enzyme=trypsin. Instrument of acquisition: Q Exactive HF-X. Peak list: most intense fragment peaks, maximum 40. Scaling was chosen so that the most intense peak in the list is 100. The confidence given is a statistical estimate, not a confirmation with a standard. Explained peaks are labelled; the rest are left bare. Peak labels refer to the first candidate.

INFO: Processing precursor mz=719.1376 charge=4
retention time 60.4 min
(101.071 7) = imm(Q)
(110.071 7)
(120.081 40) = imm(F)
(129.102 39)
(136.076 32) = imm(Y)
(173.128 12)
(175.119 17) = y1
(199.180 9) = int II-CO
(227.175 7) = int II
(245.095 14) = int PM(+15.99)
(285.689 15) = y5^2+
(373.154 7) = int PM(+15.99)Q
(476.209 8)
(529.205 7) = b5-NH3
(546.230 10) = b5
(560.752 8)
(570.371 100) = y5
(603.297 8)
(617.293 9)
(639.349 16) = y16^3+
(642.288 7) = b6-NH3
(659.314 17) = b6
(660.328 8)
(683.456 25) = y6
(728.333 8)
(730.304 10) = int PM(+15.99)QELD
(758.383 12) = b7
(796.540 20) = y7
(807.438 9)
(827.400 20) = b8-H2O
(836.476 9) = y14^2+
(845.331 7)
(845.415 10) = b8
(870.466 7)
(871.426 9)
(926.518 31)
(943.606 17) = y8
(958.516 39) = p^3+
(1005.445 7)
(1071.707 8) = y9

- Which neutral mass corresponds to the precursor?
  The expression (m/z − 1.00728) × 4 evaluates to 2872.521 Da.

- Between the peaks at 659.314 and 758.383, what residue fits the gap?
  The distance between the peaks is 99.069, which fits the residue mass of valine (V), 99.068.

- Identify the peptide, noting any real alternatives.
  NPNGYLVSIPM(+15.99)QELDDKFIIPGLKR, 99%

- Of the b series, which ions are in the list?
  b5, b6, b7 and b8.

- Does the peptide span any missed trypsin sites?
  2 altogether: after K17 and K24.

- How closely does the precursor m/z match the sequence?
  Error in ppm: +1.9 (calculated m/z 719.1362).

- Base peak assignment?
  m/z 570.371 is y5: the last 5 residues (PGLKR), charge 1+.